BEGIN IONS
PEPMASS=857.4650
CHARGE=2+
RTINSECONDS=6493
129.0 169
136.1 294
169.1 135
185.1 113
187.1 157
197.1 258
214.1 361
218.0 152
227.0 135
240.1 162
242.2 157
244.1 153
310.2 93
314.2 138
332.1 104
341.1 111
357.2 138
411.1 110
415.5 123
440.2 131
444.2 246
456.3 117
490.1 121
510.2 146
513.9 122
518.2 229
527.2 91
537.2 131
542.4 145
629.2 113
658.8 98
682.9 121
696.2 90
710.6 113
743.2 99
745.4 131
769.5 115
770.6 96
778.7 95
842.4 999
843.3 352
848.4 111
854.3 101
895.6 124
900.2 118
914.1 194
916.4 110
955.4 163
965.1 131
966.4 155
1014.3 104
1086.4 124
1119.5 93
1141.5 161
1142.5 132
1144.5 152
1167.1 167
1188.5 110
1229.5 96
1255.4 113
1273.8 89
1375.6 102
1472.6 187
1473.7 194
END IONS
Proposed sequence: QLPSFWIPSLTPEAK - 0.95
Modified residues: none; Chemical formula: C82H124N18O22; Intensity explained: 37%; Observed mass: 1712.915 Da; Order not fixed by the main ion series: Q1-L2, S4-F5, S9-T11, P12-E13, A14-K15
Matched peaks:
842.4,y8+
214.1,a2+
843.3,y8+ 13C
444.2,y4+
1473.7,y13+ 13C
1472.6,y13+
129.0,y1-H2O+
955.4,y9+
1141.5,y10+
242.2,b2+
218.0,y2+
1142.5,y10+ 13C
745.4,y7+
848.4,prec-H2O++
1375.6,y12+
527.2,y5-H2O+

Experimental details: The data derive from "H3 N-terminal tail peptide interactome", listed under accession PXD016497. Sample from Xenopus laevis. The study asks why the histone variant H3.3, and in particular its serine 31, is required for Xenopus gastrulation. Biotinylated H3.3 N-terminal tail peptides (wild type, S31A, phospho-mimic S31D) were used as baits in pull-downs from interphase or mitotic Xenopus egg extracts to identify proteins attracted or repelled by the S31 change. Recorded for this sample: material: egg extract; extract: biotinylated H3.3 N-terminal tail peptide pull-down, streptavidin beads. Proteins were proteolysed with trypsin. The measurements used Orbitrap Fusion as the mass spectrometer and HCD for fragmentation. Fragment masses are of low resolution, good to about 0.5 m/z.